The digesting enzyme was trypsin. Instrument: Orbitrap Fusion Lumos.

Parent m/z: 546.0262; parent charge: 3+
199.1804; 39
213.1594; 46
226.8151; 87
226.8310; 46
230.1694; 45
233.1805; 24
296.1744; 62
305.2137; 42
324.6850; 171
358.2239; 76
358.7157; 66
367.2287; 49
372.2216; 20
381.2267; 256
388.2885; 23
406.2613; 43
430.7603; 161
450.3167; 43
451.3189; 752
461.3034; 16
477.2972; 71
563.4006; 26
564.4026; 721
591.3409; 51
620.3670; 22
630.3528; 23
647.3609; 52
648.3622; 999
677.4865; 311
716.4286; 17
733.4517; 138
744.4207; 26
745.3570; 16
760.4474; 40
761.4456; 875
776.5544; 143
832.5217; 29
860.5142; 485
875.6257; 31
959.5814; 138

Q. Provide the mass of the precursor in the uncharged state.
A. Subtract 1.00728 from the m/z and multiply the result by 3: 1635.057 Da.

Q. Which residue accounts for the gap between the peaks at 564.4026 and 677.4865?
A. Spacing 113.0839 -> leucine or isoleucine (L/I), residue mass 113.0841.

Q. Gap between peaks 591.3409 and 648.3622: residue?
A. Measured gap 57.0213 versus residue mass 57.0215: a match to glycine (G).

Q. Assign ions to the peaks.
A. {"451.3189": "y1", "564.4026": "y2", "677.4865": "y3", "776.5544": "y4", "875.6257": "y5", "406.2613": "b1", "477.2972": "b2", "591.3409": "b3", "648.3622": "b4", "761.4456": "b5", "860.5142": "b6", "959.5814": "b7", "630.3528": "b4-H2O", "744.4207": "b5-NH3", "620.3670": "a4", "733.4517": "a5", "832.5217": "a6", "213.1594": "internal IV", "305.2137": "intact tag"}

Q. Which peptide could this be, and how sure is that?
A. (tmtpro)-TANGIVVLIK(tmtpro), secure, 99%

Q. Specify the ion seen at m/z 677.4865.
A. The ion y3 accounts for m/z 677.4865: the last 3 residues (LIK), charge 1+.

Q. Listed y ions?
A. y1, y2, y3, y4 and y5.

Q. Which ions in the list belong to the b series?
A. b1, b2, b3, b4, b5, b6 and b7.

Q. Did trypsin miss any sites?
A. Missed cleavages: none.